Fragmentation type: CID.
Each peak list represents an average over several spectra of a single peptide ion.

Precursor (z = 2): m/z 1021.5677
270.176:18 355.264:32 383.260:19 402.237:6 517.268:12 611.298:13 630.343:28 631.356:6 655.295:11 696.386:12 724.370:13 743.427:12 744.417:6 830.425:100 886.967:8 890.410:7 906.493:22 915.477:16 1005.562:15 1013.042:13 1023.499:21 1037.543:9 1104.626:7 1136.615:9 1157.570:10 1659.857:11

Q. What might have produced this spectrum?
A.
  VLGLPDTGGQVVYILDQVR	0.99

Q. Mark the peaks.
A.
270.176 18 b3
355.264 32 a4
383.260 19 b4
402.237 6 y3
517.268 12 y4
611.298 13 none
630.343 28 y5
631.356 6 y5 M+1
655.295 11 none
696.386 12 b7
724.370 13 none
743.427 12 y6
744.417 6 none
830.425 100 y15^2
886.967 8 y16^2
890.410 7 none
906.493 22 y7
915.477 16 y17^2
1005.562 15 y8
1013.042 13 precursor-NH3^2
1023.499 21 none
1037.543 9 b11
1104.626 7 y9
1136.615 9 b12
1157.570 10 none
1659.857 11 y15

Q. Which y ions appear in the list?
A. y3, y4, y5, y6, y7, y8, y9, y15, y16 and y17.

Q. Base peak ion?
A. m/z: 830.425 | Ion: y15^2 | Description: the last 15 residues (PDTGGQVVYILDQVR), charge 2+